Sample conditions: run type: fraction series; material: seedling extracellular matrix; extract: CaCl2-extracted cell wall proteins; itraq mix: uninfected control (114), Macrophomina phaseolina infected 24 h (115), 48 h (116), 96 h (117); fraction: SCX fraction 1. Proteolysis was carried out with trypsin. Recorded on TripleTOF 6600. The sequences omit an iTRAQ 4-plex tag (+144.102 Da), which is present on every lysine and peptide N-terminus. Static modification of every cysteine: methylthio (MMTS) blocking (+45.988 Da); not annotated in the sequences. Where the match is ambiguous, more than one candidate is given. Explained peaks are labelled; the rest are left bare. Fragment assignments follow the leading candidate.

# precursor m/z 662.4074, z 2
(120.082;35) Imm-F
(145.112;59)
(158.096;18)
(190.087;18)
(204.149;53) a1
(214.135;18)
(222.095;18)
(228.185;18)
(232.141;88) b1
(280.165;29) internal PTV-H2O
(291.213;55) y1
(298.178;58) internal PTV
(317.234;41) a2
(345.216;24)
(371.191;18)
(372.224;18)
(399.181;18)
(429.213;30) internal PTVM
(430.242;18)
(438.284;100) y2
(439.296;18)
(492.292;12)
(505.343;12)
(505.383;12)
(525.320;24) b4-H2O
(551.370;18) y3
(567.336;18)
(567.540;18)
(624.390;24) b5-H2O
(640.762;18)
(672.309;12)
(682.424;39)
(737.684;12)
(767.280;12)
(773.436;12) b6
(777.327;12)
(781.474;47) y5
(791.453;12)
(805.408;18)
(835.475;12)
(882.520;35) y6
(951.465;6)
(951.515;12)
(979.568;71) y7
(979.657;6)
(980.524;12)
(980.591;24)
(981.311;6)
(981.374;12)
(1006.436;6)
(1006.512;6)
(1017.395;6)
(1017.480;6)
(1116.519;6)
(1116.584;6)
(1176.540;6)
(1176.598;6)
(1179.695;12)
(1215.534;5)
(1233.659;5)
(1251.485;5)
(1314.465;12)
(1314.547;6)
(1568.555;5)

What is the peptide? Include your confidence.
SIPTVMIFK
Confidence in the match: 99%

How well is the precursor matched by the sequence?
Calculated m/z 662.4011 implies an error of +9.6 ppm.